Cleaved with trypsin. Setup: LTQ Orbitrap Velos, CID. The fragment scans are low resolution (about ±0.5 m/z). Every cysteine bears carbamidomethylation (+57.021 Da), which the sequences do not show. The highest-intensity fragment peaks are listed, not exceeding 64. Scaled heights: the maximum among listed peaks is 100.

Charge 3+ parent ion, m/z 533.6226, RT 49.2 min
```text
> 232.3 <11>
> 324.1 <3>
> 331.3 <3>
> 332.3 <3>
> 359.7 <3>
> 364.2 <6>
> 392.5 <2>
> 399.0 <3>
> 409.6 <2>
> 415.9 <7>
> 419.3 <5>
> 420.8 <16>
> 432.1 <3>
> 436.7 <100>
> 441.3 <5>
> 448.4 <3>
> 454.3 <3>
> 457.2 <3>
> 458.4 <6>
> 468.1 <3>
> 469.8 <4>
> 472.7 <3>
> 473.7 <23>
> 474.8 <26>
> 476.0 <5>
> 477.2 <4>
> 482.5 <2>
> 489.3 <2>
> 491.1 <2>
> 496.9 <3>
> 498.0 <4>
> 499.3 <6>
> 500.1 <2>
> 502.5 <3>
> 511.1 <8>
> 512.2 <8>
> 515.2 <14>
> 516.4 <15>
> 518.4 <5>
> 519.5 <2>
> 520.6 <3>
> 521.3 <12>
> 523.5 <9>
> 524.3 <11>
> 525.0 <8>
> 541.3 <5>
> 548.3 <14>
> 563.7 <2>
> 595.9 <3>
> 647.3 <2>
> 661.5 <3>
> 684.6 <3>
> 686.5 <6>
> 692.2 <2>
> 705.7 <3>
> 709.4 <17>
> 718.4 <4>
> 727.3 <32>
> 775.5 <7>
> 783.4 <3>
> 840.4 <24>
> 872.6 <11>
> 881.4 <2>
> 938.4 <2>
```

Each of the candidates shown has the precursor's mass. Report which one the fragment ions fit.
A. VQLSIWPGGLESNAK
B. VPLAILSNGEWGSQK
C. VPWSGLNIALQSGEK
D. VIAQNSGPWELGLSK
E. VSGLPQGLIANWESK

A fits best. Matches among the b and y ions: 15 for A, 2 for B, 5 for C, 1 for D and 2 for E.

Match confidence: 99%
Assignments: 419.3 y4 | 436.7 y9++ | 523.5 b5-H2O | 524.3 b5-NH3 | 541.3 b5 | 548.3 y5 | 661.5 y6 | 686.5 y13++ | 709.4 b6-H2O | 718.4 y7 | 727.3 b6 or b14++ | 775.5 y8 | 872.6 y9 | 881.4 b8